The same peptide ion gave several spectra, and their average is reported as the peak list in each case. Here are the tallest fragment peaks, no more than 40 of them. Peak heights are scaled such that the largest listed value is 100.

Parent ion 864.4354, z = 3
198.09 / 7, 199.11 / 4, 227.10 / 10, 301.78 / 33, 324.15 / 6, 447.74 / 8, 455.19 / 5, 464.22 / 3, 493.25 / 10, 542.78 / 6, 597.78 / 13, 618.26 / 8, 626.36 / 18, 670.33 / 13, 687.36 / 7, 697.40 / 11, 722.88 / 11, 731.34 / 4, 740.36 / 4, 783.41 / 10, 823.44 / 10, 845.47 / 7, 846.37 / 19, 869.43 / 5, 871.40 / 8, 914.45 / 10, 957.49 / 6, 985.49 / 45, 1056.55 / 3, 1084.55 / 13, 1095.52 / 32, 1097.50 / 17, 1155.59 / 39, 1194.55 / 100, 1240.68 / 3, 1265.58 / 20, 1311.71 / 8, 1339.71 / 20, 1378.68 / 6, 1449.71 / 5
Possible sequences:
  K(hib)ELAGVAGC(cam)AVAIAPPEMYIDMAK - highly likely, 90%
Elemental formula: C114H187N27O35S3
Theoretical neutral mass: 2590.2845 Da
Share of listed intensity explained: 35%
From protein: Triosephosphate isomerase (tpiA, P0A858)
Location: 28-51
Fragment ions:
m/z 324.15: internal PPE
m/z 455.19: internal PPEM
m/z 464.22: y(4)
m/z 597.78: y(10)++
m/z 618.26: internal PPEMY
m/z 731.34: internal PPEMYI
m/z 740.36: y(6)
m/z 871.40: y(7)
m/z 1097.50: y(9)
m/z 1194.55: y(10)
m/z 1265.58: y(11)
m/z 1378.68: y(12)
m/z 1449.71: y(13)

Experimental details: This sample is of Escherichia coli origin. Ion dissociation was performed by HCD.